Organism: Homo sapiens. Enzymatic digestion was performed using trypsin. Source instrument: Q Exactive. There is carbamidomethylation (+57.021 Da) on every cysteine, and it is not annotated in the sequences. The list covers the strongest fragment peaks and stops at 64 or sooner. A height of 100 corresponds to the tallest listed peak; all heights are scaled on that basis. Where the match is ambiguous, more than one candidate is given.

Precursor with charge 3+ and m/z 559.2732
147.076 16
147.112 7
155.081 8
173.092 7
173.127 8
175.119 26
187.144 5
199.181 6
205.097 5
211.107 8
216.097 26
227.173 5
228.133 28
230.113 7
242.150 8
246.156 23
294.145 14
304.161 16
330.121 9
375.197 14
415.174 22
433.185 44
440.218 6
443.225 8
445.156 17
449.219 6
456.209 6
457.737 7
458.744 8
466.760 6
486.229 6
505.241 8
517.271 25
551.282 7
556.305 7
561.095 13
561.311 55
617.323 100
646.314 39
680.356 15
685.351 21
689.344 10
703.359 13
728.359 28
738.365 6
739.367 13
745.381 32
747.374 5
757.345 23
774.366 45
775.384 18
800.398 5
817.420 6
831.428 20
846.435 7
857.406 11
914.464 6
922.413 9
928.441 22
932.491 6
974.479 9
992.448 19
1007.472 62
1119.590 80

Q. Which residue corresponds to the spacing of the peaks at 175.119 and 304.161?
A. The gap amounts to 129.042; the matching residue is glutamate (E) at residue mass 129.043.

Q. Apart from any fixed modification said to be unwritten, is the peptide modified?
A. Reportable modification: yes; oxidation on M8.

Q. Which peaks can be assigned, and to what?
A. y1 +R at 175.119; y2 +E at 304.161; y4 +NV at 517.271; y5 +E at 646.314; y6 +Q at 774.366; y8 +AM[Oxidation] at 992.448; b2 +VQ at 228.133; b4 +SQ at 443.225; b5 +L at 556.305; y6-NH3 at 757.345; y7-CH4SO at 857.406; y8-CH4SO at 928.441; b2-NH3 at 211.107; b7-NH3 at 738.365

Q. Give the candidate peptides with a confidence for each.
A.
#1 VQSQLQAM[Oxidation]QENVER	almost certain, 99%